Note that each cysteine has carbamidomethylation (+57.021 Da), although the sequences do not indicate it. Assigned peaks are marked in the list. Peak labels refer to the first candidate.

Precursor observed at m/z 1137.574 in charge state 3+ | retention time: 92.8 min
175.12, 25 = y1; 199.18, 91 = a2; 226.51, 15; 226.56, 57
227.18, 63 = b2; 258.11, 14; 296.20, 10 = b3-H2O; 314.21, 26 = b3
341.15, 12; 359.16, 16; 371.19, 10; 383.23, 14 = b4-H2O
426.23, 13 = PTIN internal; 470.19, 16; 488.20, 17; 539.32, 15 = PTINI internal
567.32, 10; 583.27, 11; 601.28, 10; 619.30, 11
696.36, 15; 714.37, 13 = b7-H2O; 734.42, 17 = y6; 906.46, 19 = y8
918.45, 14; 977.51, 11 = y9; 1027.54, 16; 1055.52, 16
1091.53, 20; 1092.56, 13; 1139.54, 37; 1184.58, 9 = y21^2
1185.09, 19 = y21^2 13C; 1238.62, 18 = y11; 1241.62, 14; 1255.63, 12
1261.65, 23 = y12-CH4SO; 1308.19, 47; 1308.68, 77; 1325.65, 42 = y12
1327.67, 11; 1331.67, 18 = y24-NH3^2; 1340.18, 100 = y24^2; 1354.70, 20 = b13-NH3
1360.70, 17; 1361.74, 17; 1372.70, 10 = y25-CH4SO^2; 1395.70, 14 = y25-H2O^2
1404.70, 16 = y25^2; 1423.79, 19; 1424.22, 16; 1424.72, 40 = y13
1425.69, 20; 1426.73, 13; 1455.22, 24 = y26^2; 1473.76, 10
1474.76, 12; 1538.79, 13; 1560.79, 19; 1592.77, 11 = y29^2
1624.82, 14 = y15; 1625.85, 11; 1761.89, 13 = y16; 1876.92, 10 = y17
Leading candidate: LLSSTTEPTINITYDHSIVSFNAGDVTM(+15.99)IVR
How sure: 0.99
Theoretical neutral mass: 3409.7075 Da | Backbone bonds with an ion: 16 of 30 | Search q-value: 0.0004 | Species: Fervidobacterium pennivorans | Order not shown by the fragments: S4-T5, P8-I10, N11-Y14, S17-I18, F21-N22, G24-D25, V26-V30

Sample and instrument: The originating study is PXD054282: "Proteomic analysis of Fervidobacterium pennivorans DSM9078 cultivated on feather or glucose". The sample was taken from Fervidobacterium pennivorans DSM 9078. The sample: strain: DSM 9078; genome: CP003260. Digestion: trypsin. MS instrument: Orbitrap Exploris 480.